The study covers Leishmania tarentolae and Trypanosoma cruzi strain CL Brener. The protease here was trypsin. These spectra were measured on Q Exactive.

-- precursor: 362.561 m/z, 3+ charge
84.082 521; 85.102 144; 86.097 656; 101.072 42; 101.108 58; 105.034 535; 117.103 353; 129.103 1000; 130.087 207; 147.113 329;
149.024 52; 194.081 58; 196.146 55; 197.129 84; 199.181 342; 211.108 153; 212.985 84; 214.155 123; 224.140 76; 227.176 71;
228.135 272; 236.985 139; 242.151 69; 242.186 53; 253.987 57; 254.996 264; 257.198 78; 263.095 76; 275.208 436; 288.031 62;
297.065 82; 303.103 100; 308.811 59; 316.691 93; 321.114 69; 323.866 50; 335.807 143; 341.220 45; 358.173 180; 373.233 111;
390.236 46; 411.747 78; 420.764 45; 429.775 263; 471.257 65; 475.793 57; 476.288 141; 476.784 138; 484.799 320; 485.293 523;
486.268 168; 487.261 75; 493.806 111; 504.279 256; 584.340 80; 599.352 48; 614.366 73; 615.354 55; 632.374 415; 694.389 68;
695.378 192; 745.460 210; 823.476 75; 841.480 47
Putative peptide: VQLIKNDKK (high, 99%)
Mods: none | Theoretical neutral mass: 1084.6604 Da | Explained intensity: 67% | Protein match: 40S ribosomal protein S23, putative (Tc00.1047053504181.20, Q4DTQ1) | Position in protein: 72-80 | Neutral mass: 1084.661 Da | Residues the ladder does not order: none
Matched peaks: 84.082: imm. K-NH3; 86.097: imm. L/I; 101.072: imm. Q; 101.108: imm. K; 129.103: y1-H2O; 130.087: y1-NH3; 147.113: y1; 199.181: LI-CO internal; 211.108: b2-NH3; 214.155: QL-CO internal; 227.176: LI internal; 228.135: b2; 242.151: QL internal; 242.186: IK internal; 257.198: y2-H2O; 275.208: y2; 316.691: y5++; 341.220: b3; 358.173: KND internal; 373.233: y6++; 390.236: y3; 429.775: y7++; 471.257: IKND internal; 484.799: y8-H2O++; 485.293: y8-NH3++; 486.268: y4-H2O; 493.806: y8++; 504.279: y4; 614.366: y5-H2O; 615.354: y5-NH3; 632.374: y5; 745.460: y6